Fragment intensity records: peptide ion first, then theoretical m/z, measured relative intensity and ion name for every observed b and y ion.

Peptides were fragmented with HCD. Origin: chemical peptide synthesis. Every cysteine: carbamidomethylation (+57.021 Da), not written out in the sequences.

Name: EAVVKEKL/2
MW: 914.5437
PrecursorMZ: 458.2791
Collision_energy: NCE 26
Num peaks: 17
132.102 33 y1
201.087 56 b2
260.197 22 y2
300.155 24 b3
308.705 15 y5(2+)
358.239 43 y6(2+)
389.239 22 y3
392.732 44 b7(2+)
393.758 33 y7(2+)
399.224 9 b4
517.334 79 y4
527.319 5 b5
616.403 100 y5
656.361 11 b6
715.471 78 y6
784.456 47 b7
786.508 8 y7

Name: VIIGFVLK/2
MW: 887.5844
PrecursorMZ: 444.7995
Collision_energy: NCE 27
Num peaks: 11
147.113 2 y1
213.160 26 b2
260.197 7 y2
338.723 3 y6(2+)
359.265 3 y3
395.265 1 y7(2+)
506.334 2 y4
530.334 4 b5
563.355 23 y5
676.439 100 y6
789.523 13 y7

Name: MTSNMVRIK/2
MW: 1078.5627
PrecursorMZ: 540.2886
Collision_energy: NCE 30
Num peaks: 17
147.113 14 y1
233.095 32 b2
260.197 6 y2
380.729 3 y6(2+)
410.694 3 b7(2+)
416.298 14 y3
424.245 30 y7(2+)
434.170 4 b4
474.768 40 y8(2+)
515.366 29 y4
565.211 4 b5
646.407 20 y5
760.450 28 y6
820.380 8 b7
847.482 100 y7
933.464 5 b8
948.530 42 y8

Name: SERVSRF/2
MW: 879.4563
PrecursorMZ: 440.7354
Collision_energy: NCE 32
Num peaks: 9
166.086 75 y1
217.082 62 b2
332.698 75 y5(2+)
358.196 75 b6(2+)
373.183 38 b3
409.219 62 y3
472.251 12 b4
508.288 100 y4
559.283 38 b5

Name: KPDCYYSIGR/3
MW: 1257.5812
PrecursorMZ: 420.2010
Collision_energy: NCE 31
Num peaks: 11
175.119 17 y1
226.155 7 b2
232.140 28 y2
298.164 1 y5(2+)
341.182 4 b3
345.224 24 y3
432.257 100 y4
501.213 26 b4
595.320 20 y5
664.276 38 b5
827.339 4 b6